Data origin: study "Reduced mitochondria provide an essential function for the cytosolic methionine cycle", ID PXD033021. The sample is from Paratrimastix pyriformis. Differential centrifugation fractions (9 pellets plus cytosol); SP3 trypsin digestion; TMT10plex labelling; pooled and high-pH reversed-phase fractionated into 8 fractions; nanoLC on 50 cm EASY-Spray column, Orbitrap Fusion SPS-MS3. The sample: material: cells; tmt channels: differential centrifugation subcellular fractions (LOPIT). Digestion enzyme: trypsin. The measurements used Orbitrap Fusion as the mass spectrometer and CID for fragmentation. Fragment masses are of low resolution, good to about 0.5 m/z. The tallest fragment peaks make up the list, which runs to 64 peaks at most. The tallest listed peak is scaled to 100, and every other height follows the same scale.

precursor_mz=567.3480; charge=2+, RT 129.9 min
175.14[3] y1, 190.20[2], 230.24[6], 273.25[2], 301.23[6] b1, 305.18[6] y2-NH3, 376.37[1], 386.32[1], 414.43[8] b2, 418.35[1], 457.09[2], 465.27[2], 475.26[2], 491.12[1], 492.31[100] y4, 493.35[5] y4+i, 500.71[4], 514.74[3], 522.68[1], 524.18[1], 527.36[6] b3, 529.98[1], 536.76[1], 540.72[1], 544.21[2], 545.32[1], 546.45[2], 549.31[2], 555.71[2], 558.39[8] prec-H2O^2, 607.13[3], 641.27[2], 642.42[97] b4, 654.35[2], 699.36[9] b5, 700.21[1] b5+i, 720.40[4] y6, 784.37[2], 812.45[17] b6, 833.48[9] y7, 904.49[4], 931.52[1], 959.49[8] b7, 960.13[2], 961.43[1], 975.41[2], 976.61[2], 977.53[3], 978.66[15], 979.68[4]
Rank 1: [+229.1629]-ALLDGLFR 99%
Monoisotopic mass: 1132.6807 Da | Precursor error: +0.6 ppm | Precursor neutral mass: 1132.681 Da | Residues whose order the peaks leave open: none